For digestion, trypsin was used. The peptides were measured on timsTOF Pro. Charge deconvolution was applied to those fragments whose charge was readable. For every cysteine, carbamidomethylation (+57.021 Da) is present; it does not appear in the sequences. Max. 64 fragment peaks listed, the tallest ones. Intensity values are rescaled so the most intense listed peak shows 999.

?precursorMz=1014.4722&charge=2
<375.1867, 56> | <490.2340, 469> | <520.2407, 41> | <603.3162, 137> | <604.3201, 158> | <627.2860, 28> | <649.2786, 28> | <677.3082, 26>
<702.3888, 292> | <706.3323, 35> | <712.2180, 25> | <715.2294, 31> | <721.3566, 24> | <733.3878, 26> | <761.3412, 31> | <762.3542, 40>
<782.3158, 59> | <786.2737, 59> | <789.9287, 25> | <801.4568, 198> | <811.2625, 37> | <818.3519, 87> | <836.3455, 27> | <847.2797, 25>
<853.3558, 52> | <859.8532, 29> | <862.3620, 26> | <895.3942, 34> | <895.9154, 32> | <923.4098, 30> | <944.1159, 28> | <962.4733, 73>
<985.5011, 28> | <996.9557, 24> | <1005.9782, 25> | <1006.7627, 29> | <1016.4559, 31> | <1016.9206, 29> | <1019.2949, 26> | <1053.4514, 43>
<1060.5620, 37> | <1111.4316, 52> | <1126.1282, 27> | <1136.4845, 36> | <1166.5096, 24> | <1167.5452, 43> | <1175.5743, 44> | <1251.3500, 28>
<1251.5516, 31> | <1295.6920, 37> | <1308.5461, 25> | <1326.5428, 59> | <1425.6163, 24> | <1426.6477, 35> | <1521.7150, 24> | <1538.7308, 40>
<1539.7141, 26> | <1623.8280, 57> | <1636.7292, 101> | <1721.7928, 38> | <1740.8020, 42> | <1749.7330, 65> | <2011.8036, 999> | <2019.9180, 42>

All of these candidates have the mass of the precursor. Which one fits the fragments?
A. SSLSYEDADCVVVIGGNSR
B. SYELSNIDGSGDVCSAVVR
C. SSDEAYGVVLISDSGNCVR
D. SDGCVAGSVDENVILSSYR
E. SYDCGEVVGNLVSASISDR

Result: A, SSLSYEDADCVVVIGGNSR. Tally of matched b and y ions: 13 for A, 1 for B, 0 for C, 0 for D and 1 for E.

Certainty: very high
Peak annotations: 375.1867 (b4) | 490.2340 (y5) | 520.2407 (b5-18) | 603.3162 (y6) | 649.2786 (b6-18) | 702.3888 (y7) | 782.3158 (b7) | 801.4568 (y8) | 853.3558 (b8) | 1060.5620 (y10) | 1175.5743 (y11) | 1308.5461 (b12-18) | 1326.5428 (b12) | 1425.6163 (b13) | 1538.7308 (b14) | 1636.7292 (y15-17) | 1740.8020 (y16) | 1749.7330 (b17-17)